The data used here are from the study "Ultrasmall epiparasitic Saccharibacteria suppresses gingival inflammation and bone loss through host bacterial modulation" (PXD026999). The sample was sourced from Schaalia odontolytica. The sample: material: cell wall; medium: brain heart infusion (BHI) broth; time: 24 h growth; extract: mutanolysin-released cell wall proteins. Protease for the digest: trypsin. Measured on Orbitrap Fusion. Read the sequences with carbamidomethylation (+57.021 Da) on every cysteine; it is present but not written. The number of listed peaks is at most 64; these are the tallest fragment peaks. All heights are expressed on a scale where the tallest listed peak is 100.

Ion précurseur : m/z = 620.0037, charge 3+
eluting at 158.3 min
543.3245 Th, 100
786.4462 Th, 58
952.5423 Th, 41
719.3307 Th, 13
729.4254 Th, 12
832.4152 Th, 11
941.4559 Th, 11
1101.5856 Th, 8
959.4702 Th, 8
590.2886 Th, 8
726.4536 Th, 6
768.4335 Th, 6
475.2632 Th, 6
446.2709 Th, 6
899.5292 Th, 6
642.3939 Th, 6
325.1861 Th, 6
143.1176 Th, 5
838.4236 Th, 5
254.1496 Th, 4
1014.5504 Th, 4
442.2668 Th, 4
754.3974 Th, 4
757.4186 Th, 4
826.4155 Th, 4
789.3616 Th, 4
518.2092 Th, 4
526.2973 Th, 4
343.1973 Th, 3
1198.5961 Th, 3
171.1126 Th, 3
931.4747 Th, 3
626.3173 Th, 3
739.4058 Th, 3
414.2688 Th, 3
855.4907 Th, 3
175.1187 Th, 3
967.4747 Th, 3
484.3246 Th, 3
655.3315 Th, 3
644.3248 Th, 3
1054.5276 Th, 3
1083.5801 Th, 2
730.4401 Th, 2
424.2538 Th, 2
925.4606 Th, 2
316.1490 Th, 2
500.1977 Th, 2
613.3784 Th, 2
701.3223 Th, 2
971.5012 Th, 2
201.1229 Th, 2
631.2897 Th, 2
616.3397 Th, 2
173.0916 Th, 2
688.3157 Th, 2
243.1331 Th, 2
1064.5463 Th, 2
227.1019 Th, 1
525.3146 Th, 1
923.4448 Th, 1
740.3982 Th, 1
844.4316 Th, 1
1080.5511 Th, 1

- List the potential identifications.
  GLTAVSDLSDIGSVPSIAR
P(correct): 0.99

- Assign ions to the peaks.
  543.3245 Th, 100 y5
786.4462 Th, 58 y8
952.5423 Th, 41 ?
719.3307 Th, 13 ?
729.4254 Th, 12 y7
832.4152 Th, 11 ?
941.4559 Th, 11 b10-H2O
1101.5856 Th, 8 y11
959.4702 Th, 8 b10
590.2886 Th, 8 ?
726.4536 Th, 6 ?
768.4335 Th, 6 y8-H2O
475.2632 Th, 6 ?
446.2709 Th, 6 y4
899.5292 Th, 6 y9
642.3939 Th, 6 y6
325.1861 Th, 6 b4-H2O
143.1176 Th, 5 a2
838.4236 Th, 5 ?
254.1496 Th, 4 b3-H2O
1014.5504 Th, 4 y10
442.2668 Th, 4 b5
754.3974 Th, 4 ?
757.4186 Th, 4 ?
826.4155 Th, 4 ?
789.3616 Th, 4 ?
518.2092 Th, 4 ?
526.2973 Th, 4 y5-NH3
343.1973 Th, 3 b4
1198.5961 Th, 3 b13-H2O
171.1126 Th, 3 b2
931.4747 Th, 3 a10
626.3173 Th, 3 b7-H2O
739.4058 Th, 3 ?
414.2688 Th, 3 a5
855.4907 Th, 3 ?
175.1187 Th, 3 y1
967.4747 Th, 3 ?
484.3246 Th, 3 ?
655.3315 Th, 3 ?
644.3248 Th, 3 b7
1054.5276 Th, 3 ?
1083.5801 Th, 2 y11-H2O
730.4401 Th, 2 ?
424.2538 Th, 2 b5-H2O
925.4606 Th, 2 ?
316.1490 Th, 2 int. SDL
500.1977 Th, 2 ?
613.3784 Th, 2 ?
701.3223 Th, 2 ?
971.5012 Th, 2 ?
201.1229 Th, 2 int. LS
631.2897 Th, 2 ?
616.3397 Th, 2 ?
173.0916 Th, 2 int. TA
688.3157 Th, 2 ?
243.1331 Th, 2 ?
1064.5463 Th, 2 ?
227.1019 Th, 1 ?
525.3146 Th, 1 y5-H2O
923.4448 Th, 1 ?
740.3982 Th, 1 ?
844.4316 Th, 1 ?
1080.5511 Th, 1 ?

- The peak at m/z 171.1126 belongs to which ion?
  m/z 171.1126 represents b2, namely the first 2 residues (GL), charge 1+.

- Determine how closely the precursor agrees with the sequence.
  The calculated m/z is 620.0021, so the error is +2.6 ppm.

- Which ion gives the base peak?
  The peak at m/z 543.3245 comes from y5, that is, the last 5 residues (PSIAR), charge 1+.

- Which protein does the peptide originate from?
  Ribonucleoside-diphosphate reductase (nrdE, A0A857A7L4), residues 445 to 463 (shared; other genes: 2).